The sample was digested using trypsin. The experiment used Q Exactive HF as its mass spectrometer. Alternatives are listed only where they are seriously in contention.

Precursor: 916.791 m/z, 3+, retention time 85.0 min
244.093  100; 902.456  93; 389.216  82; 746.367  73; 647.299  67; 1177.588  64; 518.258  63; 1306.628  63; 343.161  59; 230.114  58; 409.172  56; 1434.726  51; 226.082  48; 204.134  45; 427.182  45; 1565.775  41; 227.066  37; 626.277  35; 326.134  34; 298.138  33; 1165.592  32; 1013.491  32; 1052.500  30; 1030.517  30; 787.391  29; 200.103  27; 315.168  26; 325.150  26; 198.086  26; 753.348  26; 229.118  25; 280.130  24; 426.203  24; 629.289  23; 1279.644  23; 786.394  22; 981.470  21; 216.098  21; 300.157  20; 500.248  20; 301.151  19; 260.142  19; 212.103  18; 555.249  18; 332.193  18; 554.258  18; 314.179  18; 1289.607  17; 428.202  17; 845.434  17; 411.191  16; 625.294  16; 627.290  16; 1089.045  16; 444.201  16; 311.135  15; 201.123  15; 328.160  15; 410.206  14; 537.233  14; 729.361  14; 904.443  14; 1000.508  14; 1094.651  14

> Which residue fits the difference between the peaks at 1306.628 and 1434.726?
Here the gap is 128.098, a match for lysine (K) with its residue mass of 128.095.

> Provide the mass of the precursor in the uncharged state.
Computed: 2747.351 Da. Method: (m/z − 1.00728) × 3.

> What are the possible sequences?
QDVTQAQVEALMKEFQGVVEEGQGK
Est. probability: 0.99
Could also be: n/a

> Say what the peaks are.
204.13 = y2+, 332.19 = y3+, 389.22 = y4+, 518.26 = y5+, 647.30 = y6+, 746.37 = y7+, 845.43 = y8+, 902.46 = y9+, 1030.52 = y10+, 1177.59 = y11+, 1306.63 = y12+, 1434.73 = y13+, 1565.78 = y14+, 1089.05 = y20++, 244.09 = b2+, 343.16 = b3+, 786.39 = b14++, 500.25 = y5-H2O+, 629.29 = y6-H2O+, 1013.49 = y10-NH3+, 1289.61 = y12-NH3+, 226.08 = b2-H2O+, 227.07 = b2-NH3+, 325.15 = b3-H2O+, 326.13 = b3-NH3+, 426.20 = b4-H2O+, 427.18 = b4-NH3+, 554.26 = b5-H2O+, 625.29 = b6-H2O+, 626.28 = b6-NH3+, 753.35 = b7-H2O+, 981.47 = b9-H2O+, 1052.50 = b10-H2O+, 1165.59 = b11-H2O+, 216.10 = a2+, 315.17 = a3+, 200.10 = internal QA, 201.12 = internal VT, 212.10 = internal TQ-H2O, 229.12 = internal VE, 230.11 = internal TQ, 260.14 = internal MK, 300.16 = internal VEA, 301.15 = internal TQA, 328.16 = internal QAQ

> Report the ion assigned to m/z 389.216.
You are looking at y4+ at m/z 389.216, which corresponds to the last 4 residues (GQGK), charge 1+.

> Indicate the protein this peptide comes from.
Small ribosomal subunit protein bS6 (rpsF, N0B683, Hyphomicrobium denitrificans), residues 12 to 36.

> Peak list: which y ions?
y2, y3, y4, y5, y6, y7, y8, y9, y10, y11, y12, y13, y14 and y20.